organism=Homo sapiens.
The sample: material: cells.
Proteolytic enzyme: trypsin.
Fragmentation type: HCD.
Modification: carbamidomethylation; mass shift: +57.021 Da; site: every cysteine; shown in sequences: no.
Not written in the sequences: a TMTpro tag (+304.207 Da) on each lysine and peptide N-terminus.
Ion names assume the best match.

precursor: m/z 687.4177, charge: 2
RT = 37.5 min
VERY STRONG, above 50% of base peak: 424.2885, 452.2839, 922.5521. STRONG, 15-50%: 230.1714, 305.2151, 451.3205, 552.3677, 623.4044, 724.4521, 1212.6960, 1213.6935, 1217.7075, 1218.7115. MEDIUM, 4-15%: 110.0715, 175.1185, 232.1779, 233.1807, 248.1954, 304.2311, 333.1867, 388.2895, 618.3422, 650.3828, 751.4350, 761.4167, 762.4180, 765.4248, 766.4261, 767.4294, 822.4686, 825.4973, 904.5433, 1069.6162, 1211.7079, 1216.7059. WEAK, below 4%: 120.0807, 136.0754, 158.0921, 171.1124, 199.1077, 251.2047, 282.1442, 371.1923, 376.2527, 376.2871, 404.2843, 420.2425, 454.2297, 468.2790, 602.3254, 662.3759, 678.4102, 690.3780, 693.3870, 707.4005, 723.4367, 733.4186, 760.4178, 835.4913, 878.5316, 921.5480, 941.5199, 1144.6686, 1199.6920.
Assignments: 451.3205 y1 +K, 552.3677 y2 +T, 623.4044 y3 +A, 724.4521 y4 +T, 825.4973 y5 +T, 922.5521 y6 +P, 452.2839 b1 +F, 650.3828 b3 +PT, 751.4350 b4 +T, 822.4686 b5 +A, 904.5433 y6-H2O, 733.4186 b4-H2O, 424.2885 a1, 723.4367 a4, 678.4102 parent-H2O^2, 171.1124 int(PT-CO), 199.1077 int(PT), 371.1923 int(PTTA), 120.0807 imm(F), 305.2151 tag ion
Matches:
1. FPTTATK [0.99]
PTMs: only the fixed ones | Precursor error: -0.2 ppm | Intensity explained: 62% | Bonds covered: 6 of 6 | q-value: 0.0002 | Protein: Protein phosphatase 1 regulatory subunit 12A (PPP1R12A, O14974) | Position in protein: 414-420 | Organism: Homo sapiens | Observed mass: 1372.821 Da